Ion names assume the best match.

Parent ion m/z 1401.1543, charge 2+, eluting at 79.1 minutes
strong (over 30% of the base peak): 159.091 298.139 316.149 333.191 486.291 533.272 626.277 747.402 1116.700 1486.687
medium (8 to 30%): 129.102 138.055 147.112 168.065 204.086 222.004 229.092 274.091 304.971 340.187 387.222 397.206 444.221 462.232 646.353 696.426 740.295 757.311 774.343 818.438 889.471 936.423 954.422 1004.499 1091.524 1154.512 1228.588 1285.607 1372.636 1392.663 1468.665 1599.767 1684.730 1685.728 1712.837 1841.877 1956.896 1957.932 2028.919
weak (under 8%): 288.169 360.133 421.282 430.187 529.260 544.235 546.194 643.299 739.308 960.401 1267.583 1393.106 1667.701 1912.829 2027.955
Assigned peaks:
129.10 → y1-H2O+
147.11 → y1+
159.09 → imm(W)
229.09 → internal NN
298.14 → b3-H2O+
316.15 → b3+
333.19 → y2+
360.13 → internal NNM
397.21 → b4-H2O+
444.22 → y3-H2O+
462.23 → y3+
529.26 → b5+
533.27 → y4+
626.28 → b6-NH3+
643.30 → b6+
646.35 → y5+
747.40 → y6+
757.31 → b7-NH3+
774.34 → b7+
818.44 → y7+
889.47 → y8+
960.40 → b9+
1004.50 → y9+
1091.52 → y10+
1228.59 → y11+
1267.58 → y12-H2O+
1285.61 → y12+
1372.64 → y13+
1468.67 → y14-H2O+
1486.69 → y14+
1599.77 → y15+
1712.84 → y16+
1841.88 → y17+
1912.83 → b18+
1956.90 → y18+
2027.96 → y19+
Hits: {"VDTVNNMADELINSGHSDAATIAEWK": "99%"}
Calculated mass: 2800.2974 Da
Precursor error: -1.2 ppm
Cleavages seen: 22 of 25
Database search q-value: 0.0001
Organism: Mus musculus

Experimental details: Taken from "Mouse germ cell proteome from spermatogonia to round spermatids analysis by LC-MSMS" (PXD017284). The material is from Mus musculus. The proteins were cleaved with trypsin. Recorded with HCD fragmentation (instrument: Q Exactive HF).